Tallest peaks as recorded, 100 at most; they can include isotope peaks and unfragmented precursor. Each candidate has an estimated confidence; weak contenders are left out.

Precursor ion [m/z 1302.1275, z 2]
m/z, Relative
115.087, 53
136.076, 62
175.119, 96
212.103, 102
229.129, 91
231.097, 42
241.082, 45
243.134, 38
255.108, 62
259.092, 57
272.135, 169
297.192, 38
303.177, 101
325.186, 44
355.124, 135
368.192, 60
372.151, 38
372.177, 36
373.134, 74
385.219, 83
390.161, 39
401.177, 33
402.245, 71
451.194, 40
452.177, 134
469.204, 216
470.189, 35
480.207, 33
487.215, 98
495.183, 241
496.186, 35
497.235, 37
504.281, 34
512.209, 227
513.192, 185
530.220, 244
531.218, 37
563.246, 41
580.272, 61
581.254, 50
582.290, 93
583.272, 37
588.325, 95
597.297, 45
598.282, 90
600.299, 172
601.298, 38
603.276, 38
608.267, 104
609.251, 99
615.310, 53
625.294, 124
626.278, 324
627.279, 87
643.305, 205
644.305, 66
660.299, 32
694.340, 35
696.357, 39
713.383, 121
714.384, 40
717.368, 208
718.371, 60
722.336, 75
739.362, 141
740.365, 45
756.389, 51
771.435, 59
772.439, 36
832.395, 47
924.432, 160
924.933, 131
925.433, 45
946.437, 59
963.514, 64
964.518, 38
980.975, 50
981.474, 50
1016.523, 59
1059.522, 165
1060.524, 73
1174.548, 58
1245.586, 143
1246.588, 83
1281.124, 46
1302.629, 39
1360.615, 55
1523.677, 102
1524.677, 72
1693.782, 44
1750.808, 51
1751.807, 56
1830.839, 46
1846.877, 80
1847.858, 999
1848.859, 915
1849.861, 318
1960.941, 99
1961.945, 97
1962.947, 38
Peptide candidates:
#1 EEDRIIPGGIYN[Deamidated]ADLNDEWVQR: firm, 99%
PTMs: deamidation on N12
Error: +4.0 ppm
Cleavages seen: 18 of 21
Species: Homo sapiens
Measured neutral mass: 2602.240 Da
Order taken from the database: D3-R4, G9-I10
Peak annotations: 136.076 is immonium Y, 175.119 is y1, 212.103 is internal PGG, 231.097 is a2, 241.082 is b2-18, 259.092 is b2, 272.135 is internal DR, 303.177 is y2, 325.186 is internal IPGG, 385.219 is y3-17, 401.177 is internal EDR, 402.245 is y3, 512.209 is b4-18, 513.192 is b4-17, 530.220 is b4, 588.325 is y4, 603.276 is internal PGGIYN[Deamidated], 615.310 is a5, 625.294 is b5-18, 626.278 is b5-17, 627.279 is b5-17+i, 643.305 is b5, 644.305 is b5+i, 717.368 is y5, 718.371 is y5+i, 739.362 is b6-17, 740.365 is b6-17+i, 756.389 is b6, 832.395 is y6, 924.432 is y16^2, 924.933 is y16^2+i, 925.433 is y16^2+2i, 946.437 is y7, 980.975 is y17^2, 981.474 is y17^2+i, 1059.522 is y8, 1060.524 is y8+i, 1174.548 is y9, 1245.586 is y10, 1246.588 is y10+i, 1360.615 is y11, 1523.677 is y12, 1524.677 is y12+i, 1693.782 is y14, 1750.808 is y15, 1751.807 is y15+i, 1830.839 is y16-17, 1847.858 is y16, 1848.859 is y16+i, 1849.861 is y16+2i, 1960.941 is y17, 1961.945 is y17+i, 1962.947 is y17+2i

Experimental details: The sample derives from Homo sapiens. The sample: material: saliva; clinical group: healthy; fraction: 8. Proteins were subjected to digestion with trypsin. Fragmentation = HCD.